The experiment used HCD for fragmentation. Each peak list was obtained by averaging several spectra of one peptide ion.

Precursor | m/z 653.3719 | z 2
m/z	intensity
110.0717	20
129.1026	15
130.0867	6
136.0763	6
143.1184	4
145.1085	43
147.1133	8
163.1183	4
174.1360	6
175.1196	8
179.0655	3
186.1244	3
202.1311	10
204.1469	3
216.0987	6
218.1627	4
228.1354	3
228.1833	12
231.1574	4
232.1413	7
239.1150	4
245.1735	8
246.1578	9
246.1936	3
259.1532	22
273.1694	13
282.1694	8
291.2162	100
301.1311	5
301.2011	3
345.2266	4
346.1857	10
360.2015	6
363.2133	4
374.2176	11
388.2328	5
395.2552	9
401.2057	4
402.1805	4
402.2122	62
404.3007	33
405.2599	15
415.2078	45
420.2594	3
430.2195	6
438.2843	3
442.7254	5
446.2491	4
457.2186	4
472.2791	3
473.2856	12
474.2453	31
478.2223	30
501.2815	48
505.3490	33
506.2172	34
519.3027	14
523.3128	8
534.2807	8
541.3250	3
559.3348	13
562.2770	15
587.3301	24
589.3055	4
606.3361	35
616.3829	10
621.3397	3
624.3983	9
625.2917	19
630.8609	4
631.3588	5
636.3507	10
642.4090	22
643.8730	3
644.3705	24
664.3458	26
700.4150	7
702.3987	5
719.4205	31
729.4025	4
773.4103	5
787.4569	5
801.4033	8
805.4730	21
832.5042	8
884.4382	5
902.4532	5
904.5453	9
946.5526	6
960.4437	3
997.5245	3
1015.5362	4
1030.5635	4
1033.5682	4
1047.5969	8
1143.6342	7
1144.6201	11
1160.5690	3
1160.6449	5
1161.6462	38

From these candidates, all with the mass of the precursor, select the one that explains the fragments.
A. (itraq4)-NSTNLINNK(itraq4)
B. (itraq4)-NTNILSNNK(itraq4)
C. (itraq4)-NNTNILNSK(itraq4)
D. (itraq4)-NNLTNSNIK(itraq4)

Candidate B, (itraq4)-NTNILSNNK(itraq4).

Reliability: 0.99
Explained peaks:
145.1085: tag ion
231.1574: a1
259.1532: b1
291.2162: y1
360.2015: b2
388.2328: y2-NH3
405.2599: y2
446.2491: a3
457.2186: b3-NH3
474.2453: b3
519.3027: y3
559.3348: a4
587.3301: b4
589.3055: y4-NH3
606.3361: y4
644.3705: p-H2O++
700.4150: b5
702.3987: y5-NH3
719.4205: y5
832.5042: y6
946.5526: y7
997.5245: b8-H2O
1015.5362: b8
1030.5635: y8-NH3
1047.5969: y8